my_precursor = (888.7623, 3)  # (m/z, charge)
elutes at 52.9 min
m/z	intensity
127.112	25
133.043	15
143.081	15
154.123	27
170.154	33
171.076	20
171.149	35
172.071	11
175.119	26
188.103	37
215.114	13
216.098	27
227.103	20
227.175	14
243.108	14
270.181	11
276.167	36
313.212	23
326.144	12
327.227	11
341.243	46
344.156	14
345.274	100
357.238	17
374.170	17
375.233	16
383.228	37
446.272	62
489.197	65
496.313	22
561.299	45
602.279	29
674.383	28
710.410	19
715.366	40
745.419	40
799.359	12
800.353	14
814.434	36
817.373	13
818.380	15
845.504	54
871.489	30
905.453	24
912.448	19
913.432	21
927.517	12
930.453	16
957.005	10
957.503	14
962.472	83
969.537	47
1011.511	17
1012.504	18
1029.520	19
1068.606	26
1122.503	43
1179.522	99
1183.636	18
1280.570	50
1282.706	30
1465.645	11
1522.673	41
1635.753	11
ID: NTPEFDILVIGGGATGC[Carbamidomethyl]GC[Carbamidomethyl]ALDAVTR
Match confidence: very strong, 99%
Molecular formula: C112H182N32O39S2; Theoretical neutral mass: 2663.2683 Da; Precursor mass error: -1.2 ppm; Backbone bonds with an ion: 18 of 25; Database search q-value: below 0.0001; Protein's organism: Mus musculus; Observed mass: 2663.265 Da; Order not fixed by the main ion series: N1-T2, P3-I7, G12-A14
Fragment ions: 133.043 -> imm C(cam), 172.071 -> int(GGG), 175.119 -> y1, 188.103 -> a2, 216.098 -> b2, 227.103 -> int(PE), 227.175 -> int(IL), 243.108 -> int(GGGA), 270.181 -> int(VIG), 276.167 -> y2, 374.170 -> int(PEF), 375.233 -> y3, 446.272 -> y4, 489.197 -> int(PEFD), 561.299 -> y5, 602.279 -> int(PEFDI), 674.383 -> y6, 715.366 -> int(PEFDIL), 745.419 -> y7, 799.359 -> b7-H2O, 800.353 -> b7-NH3, 817.373 -> b7, 818.380 -> y17^2, 905.453 -> y8, 912.448 -> b8-H2O, 913.432 -> b8-NH3, 930.453 -> b8, 962.472 -> y9, 1011.511 -> b9-H2O, 1012.504 -> b9-NH3, 1029.520 -> b9, 1122.503 -> y10, 1179.522 -> y11, 1280.570 -> y12, 1465.645 -> y15, 1522.673 -> y16, 1635.753 -> y17

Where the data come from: The analysed material came from Mus musculus. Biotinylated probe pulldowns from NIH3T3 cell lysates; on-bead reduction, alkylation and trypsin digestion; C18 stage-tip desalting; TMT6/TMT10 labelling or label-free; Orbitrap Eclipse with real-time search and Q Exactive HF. Sample conditions: strain: NIH3T3; material: cell lysate; extract: biotinylated 20(S)-hydroxycholesterol probe pulldown. The sample was digested using trypsin. Ion dissociation was performed by HCD.